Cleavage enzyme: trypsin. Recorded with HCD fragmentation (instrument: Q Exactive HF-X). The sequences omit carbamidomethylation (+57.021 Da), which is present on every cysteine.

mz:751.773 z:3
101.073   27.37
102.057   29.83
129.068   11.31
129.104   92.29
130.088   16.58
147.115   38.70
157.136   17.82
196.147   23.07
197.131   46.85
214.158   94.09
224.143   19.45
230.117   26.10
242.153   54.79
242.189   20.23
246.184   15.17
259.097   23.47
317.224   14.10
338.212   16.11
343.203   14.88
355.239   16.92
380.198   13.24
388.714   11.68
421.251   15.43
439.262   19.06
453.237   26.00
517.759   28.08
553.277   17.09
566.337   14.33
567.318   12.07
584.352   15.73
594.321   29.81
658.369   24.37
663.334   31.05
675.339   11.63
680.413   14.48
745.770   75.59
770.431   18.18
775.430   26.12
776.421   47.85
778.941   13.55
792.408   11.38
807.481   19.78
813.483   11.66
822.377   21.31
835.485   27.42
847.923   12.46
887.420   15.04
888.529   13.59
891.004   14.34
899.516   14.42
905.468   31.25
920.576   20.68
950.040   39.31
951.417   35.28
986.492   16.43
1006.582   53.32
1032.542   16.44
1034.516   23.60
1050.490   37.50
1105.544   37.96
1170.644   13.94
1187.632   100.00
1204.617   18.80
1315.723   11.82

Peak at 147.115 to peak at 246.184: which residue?
They sit 99.069 apart, and that matches valine (V) (residue mass 99.068).

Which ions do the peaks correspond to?
147.115 -> y1 | 246.184 -> y2 | 775.430 -> y7 | 1187.632 -> y11 | 594.321 -> y11^2 | 1315.723 -> y12 | 658.369 -> y12^2 | 778.941 -> y14^2 | 835.485 -> y15^2 | 899.516 -> y16^2 | 950.040 -> y17^2 | 1006.582 -> y18^2 | 242.153 -> b2 | 355.239 -> b3 | 584.352 -> b5 | 129.104 -> y1-H2O | 130.088 -> y1-NH3 | 770.431 -> y14-NH3^2 | 891.004 -> y16-NH3^2 | 224.143 -> b2-H2O | 338.212 -> b3-NH3 | 439.262 -> b4-NH3 | 566.337 -> b5-H2O | 567.318 -> b5-NH3 | 680.413 -> b6-NH3 | 807.481 -> b7-H2O | 920.576 -> b8-H2O | 101.073 -> a1 | 214.158 -> a2 | 745.770 -> parent-H2O^3 | 230.117 -> int TQ | 242.189 -> int LK | 259.097 -> int EE | 343.203 -> int LTQ | 102.057 -> E immonium

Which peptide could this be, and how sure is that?
QILTQLQLKPSDLGTEELVK
Match probability: 99%
Apparently also in the isolation window: HIEPWIEEAVVEM[Oxidation]ENDGIK, 3+, precursor 752.04. Ions: 317.224 -> y3 | 380.198 -> b3 | 663.334 -> b5 | 675.339 -> y6 | 776.421 -> b6 | 822.377 -> y7 | 905.468 -> b7 | 951.417 -> y8 | 1050.490 -> y9 | 1105.544 -> b9 | 1204.617 -> b10